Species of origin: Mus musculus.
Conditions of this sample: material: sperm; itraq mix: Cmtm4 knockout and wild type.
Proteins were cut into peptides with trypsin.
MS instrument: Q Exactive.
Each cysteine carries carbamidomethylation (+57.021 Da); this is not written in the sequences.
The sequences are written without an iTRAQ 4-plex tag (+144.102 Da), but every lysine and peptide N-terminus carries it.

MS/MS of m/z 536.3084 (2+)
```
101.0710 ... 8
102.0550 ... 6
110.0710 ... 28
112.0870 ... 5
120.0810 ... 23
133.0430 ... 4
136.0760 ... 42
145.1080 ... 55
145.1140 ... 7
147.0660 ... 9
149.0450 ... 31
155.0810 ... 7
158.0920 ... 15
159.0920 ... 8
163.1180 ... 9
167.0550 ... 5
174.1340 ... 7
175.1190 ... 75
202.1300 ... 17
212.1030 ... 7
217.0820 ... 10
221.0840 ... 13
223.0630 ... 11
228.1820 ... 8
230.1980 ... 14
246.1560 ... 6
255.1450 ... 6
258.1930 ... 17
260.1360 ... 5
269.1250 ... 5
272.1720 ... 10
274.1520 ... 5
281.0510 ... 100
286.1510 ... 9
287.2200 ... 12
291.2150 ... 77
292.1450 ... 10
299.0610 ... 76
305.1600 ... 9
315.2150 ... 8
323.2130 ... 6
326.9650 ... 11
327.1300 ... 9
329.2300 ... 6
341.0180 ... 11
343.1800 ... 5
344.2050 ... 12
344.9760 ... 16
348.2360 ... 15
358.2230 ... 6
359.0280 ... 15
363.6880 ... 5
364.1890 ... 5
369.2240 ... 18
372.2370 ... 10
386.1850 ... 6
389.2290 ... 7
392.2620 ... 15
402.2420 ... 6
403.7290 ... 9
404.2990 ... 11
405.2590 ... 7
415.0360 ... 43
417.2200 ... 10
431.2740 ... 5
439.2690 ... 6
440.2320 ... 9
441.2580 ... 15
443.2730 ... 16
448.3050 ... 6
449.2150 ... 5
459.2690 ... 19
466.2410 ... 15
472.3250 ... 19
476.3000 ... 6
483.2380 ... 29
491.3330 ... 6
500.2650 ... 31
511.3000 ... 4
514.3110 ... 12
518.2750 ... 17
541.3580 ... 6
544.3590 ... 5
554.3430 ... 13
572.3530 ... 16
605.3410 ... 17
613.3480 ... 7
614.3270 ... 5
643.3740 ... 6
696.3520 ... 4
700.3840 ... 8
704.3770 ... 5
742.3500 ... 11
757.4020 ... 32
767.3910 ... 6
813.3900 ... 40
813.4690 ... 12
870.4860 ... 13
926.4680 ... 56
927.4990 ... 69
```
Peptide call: GIGSLPPMR
How sure: near certain
Mods: only the fixed ones | Chemical formula: C44[13C]3H82N13[15N]O12S | Calculated monoisotopic mass: 1070.6028 Da | Bonds covered: 6 of 8 | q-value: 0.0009 | Protein: Coiled-coil domain-containing protein 116 (Ccdc116, Q80X53) | Species: Mus musculus | Measured neutral mass: 1070.602 Da | Order not shown by the fragments: P6-M8
Ions assigned: {"175.1190": "y1", "500.2650": "y4", "613.3480": "y5", "700.3840": "y6", "757.4020": "y7", "870.4860": "y8", "202.1300": "b1", "315.2150": "b2", "372.2370": "b3", "459.2690": "b4", "572.3530": "b5", "158.0920": "y1-NH3", "386.1850": "y3-NH3", "483.2380": "y4-NH3", "441.2580": "b4-H2O", "554.3430": "b5-H2O", "174.1340": "a1", "287.2200": "a2", "431.2740": "a4", "544.3590": "a5", "112.0870": "imm. R-NH3", "145.1080": "whole tag"}